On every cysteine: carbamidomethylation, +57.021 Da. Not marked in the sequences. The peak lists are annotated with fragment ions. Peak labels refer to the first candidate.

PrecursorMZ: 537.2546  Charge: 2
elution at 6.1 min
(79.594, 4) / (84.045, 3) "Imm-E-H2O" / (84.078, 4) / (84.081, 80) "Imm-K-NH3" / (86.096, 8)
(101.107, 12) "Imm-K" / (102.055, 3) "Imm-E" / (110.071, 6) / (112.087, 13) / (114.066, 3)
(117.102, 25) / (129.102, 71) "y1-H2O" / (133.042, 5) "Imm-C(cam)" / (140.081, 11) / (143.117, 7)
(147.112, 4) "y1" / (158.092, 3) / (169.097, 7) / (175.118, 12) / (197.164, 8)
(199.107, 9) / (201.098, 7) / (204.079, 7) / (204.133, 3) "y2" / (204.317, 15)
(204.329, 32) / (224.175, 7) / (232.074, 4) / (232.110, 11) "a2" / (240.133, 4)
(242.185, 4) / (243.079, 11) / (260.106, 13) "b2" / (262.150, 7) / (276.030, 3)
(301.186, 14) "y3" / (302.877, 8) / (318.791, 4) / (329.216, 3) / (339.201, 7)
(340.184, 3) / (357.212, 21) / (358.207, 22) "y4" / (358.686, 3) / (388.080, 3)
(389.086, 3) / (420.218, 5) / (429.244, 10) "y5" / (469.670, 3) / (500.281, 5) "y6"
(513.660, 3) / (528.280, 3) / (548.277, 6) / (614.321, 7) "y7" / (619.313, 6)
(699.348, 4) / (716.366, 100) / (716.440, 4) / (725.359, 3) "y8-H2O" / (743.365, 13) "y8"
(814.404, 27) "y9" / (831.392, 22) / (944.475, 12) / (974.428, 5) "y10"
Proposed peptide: VCAENAAGPGK
Estimated probability: 99%
Modifications: only the fixed ones | Cleavages seen: 10 of 10 | Order not fixed by the main ion series: none

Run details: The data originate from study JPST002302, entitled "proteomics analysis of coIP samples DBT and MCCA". This one is from Mus musculus. Co-immunoprecipitation proteomics from mouse hearts to examine interaction partners of BCKDH complex component DBT and of MCCA in wild type versus mitolnc-deficient mice. Specific antibody pull-downs are compared with IgG control pull-downs, with three biological replicates per group, each analysed as several runs. Recorded for this sample: treatment: anti-DBT antibody pull-down. Proteins were cut into peptides with trypsin. Spectra were recorded on Q Exactive using HCD fragmentation.